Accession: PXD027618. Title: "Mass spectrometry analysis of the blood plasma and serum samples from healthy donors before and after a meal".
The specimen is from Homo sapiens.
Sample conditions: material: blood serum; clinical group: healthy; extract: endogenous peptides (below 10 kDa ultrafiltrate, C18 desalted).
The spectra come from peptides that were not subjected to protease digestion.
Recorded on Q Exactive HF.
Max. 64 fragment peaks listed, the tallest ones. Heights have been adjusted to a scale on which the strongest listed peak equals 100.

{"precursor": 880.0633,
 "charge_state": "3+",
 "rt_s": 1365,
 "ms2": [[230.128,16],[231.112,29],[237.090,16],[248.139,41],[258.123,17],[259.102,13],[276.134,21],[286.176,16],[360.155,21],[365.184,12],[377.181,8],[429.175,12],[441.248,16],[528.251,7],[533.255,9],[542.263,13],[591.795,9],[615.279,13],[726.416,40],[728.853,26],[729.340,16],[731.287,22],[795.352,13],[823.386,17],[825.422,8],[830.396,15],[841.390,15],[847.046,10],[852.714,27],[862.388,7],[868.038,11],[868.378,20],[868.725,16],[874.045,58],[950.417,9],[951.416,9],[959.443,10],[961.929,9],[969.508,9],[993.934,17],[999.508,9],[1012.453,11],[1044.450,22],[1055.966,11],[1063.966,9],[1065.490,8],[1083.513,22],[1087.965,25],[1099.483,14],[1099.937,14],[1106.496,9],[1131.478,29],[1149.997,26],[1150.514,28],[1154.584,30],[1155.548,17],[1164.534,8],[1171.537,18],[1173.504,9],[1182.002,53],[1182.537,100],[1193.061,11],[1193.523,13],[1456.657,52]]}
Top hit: QFTSSTSYNRGDSTFESKSYKM[Oxidation]A [0.99]
Modifications: oxidation on M22
Chemical formula: C112H168N30O42S
Monoisotopic mass: 2637.1653 Da
Matched intensity: 26%
Backbone bonds with an ion: 11 of 22
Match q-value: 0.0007
Protein match: Fibrinogen alpha chain (FGA, P02671)
Position in protein: 582-604
Organism: Homo sapiens
Observed mass: 2637.168 Da
Residues the ladder does not order: Q1-F2, Y8-F15, S17-K18, M22-A23
Ion assignments:
y2 237.090
a2 248.139
b2-H2O 258.123
b2 276.134
b3-NH3 360.155
y3 365.184
b3 377.181
y4 528.251
y5 615.279
y7 830.396
precursor-H2O+++ 874.045
y16++ 950.417
y8 959.443
y17++ 993.934
b18++ 1012.453
y18++ 1044.450
b19++ 1055.966
y21-NH3++ 1173.504